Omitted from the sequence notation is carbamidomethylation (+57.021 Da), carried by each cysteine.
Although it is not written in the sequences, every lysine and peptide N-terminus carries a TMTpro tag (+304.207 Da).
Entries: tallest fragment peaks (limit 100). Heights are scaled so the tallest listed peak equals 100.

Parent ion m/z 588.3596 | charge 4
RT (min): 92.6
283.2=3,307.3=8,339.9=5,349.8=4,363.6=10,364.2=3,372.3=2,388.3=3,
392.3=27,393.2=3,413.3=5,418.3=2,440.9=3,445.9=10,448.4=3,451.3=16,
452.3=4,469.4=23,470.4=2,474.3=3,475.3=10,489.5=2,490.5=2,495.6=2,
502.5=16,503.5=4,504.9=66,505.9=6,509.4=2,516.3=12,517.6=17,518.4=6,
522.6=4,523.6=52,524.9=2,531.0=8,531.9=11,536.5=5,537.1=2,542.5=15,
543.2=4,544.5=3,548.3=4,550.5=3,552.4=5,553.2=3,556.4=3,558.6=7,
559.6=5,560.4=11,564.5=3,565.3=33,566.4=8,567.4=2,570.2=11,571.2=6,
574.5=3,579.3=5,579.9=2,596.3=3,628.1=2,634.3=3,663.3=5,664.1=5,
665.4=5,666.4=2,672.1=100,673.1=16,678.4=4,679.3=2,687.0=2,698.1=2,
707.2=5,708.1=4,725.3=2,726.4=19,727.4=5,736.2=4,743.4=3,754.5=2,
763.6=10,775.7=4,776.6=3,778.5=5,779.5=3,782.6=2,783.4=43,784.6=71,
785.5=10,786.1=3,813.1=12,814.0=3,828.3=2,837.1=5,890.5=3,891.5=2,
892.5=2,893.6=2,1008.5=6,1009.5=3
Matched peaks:
- 392.3: b6++
- 451.3: y1
- 452.3: y1 isotope
- 469.4: b8++
- 504.9: b9++
- 516.3: b3
- 565.3: y2
- 566.4: y2 isotope
- 672.1: y9++
- 678.4: y3
- 679.3: y3 isotope
- 726.4: b5
- 727.4: b5 isotope
- 763.6: b14++
- 783.4: b6
- 784.6: y12++
- 813.1: y13++
- 1008.5: b9
- 1009.5: b9 isotope
Best hit: GPGPLGPGAPPPLLFLNK
Confidence: very high, 99%
PTMs: only the fixed ones
Theoretical neutral mass: 2349.4070 Da
Share of listed intensity explained: 52%
Bonds covered: 9 of 17
Protein match: Reticulon-1 (RTN1, Q16799)
Species: Homo sapiens

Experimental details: Organism of origin: Homo sapiens. Sample details: material: retina (macular punch inferior to fovea); mixed in multiplex: post-mortem interval 12 h and 18 h, 7 donors; fraction: high pH fraction 35% acetonitrile. Proteins were proteolysed with trypsin. Instrument and fragmentation method: Orbitrap Eclipse, CID. The fragment scans are low resolution (about ±0.5 m/z).